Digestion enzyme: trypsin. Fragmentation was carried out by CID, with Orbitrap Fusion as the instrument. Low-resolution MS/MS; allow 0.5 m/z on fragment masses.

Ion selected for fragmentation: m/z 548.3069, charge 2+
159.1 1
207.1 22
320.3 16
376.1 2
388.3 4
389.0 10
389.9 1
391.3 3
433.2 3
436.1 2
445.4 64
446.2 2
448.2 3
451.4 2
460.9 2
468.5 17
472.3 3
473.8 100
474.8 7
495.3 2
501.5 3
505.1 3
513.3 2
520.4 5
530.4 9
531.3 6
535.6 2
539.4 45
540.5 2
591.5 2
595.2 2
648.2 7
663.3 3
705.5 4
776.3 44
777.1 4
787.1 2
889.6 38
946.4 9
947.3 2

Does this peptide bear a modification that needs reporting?
Yes, the peptide has a TMT 6/10/11-plex tag on the N-terminus.

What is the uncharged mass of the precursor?
(m/z − 1.00728) × 2 = 1094.599 Da.

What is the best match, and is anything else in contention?
[+229.1629]-ASLFGALGM
Match probability: 99%

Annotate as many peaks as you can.
y(2) (207.1); y(3) (320.3); b(2) (388.3); y(4) (391.3); y(5) (448.2); b(3) (501.5); parent-H2O 2+ (539.4); y(6) (595.2); b(5) (705.5); b(6) (776.3); b(6) M+1 (777.1); b(7) (889.6); b(8) (946.4); b(8) M+1 (947.3)

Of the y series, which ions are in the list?
y2, y3, y4, y5 and y6.

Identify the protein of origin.
Vacuolar protein sorting protein vps66 (PAPYR_4322, A0ABQ8UMA7), residues 144 to 152.

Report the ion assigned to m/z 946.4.
The peak at m/z 946.4 is the ion b(8), which here means the first 8 residues (ASLFGALG), charge 1+.